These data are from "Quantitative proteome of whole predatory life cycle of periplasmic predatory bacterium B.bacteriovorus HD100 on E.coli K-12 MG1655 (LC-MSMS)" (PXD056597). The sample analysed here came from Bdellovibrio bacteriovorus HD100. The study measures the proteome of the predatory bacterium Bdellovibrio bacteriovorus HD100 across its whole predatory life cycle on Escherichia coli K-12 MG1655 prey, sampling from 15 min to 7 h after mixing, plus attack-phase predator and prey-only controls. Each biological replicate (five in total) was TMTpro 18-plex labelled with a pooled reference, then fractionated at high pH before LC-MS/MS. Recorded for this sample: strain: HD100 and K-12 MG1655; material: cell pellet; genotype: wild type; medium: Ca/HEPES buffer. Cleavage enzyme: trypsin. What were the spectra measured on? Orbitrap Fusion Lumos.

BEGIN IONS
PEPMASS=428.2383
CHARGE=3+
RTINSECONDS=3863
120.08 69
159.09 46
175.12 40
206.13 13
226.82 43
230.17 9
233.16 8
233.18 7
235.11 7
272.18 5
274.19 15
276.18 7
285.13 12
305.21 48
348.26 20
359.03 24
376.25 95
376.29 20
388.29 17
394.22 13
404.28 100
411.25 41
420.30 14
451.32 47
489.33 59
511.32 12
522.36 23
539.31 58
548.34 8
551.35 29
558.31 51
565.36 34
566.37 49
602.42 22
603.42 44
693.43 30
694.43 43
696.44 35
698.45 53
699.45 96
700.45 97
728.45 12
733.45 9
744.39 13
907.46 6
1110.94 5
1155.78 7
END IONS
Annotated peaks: 175.12 [y1 +R], 274.19 [y2 +V], 411.25 [y3 +H], 206.13 [y3^2], 558.31 [y4 +F], 744.39 [y5 +W], 907.46 [y6 +Y], 376.25 [b1 +(+304.21)-A], 539.31 [b2 +Y], 394.22 [y3-17], 348.26 [a1], 511.32 [a2], 120.08 [imm F], 159.09 [imm W], 305.21 [whole tag]
Sequences that fit:
1) (+304.21)-AYWFHVR [confident, 99%]
Modified residues: a TMTpro tag on the N-terminus
Elemental formula: C57[13C]7H88N14[15N]2O12
Precursor error: -1.0 ppm
Bond coverage: 6 of 6
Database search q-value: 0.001
Neutral mass: 1281.693 Da
Order not shown by the fragments: none